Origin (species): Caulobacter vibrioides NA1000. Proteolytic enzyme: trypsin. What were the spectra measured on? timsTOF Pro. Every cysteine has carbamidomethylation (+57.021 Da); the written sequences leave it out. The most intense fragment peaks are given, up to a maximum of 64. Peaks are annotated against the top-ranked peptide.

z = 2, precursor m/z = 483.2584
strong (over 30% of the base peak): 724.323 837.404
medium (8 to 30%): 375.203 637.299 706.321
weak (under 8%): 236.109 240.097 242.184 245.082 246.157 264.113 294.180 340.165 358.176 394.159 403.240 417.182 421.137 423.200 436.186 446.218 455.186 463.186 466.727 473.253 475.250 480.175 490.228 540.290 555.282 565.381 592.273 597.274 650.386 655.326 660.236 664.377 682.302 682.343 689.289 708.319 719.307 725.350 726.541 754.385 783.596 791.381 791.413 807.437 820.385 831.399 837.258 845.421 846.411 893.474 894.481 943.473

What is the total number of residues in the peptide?
The peptide has 8 residues.

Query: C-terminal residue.
Arginine, written R.

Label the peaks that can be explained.
246.157 (y2 +AR), 375.203 (y3 +E), 490.228 (y4 +D), 637.299 (y5 +F), 724.323 (y6 +S), 837.404 (y7 +L), 242.184 (b2 +KL), 791.381 (b7), 358.176 (y3-NH3), 706.321 (y6-H2O), 820.385 (y7-NH3), 463.186 (internal FDEA)

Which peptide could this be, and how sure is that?
KLSFDEAR
Est. probability: 0.99

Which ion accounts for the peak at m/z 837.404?
The peak at m/z 837.404 is y7: the last 7 residues (LSFDEAR), charge 1+.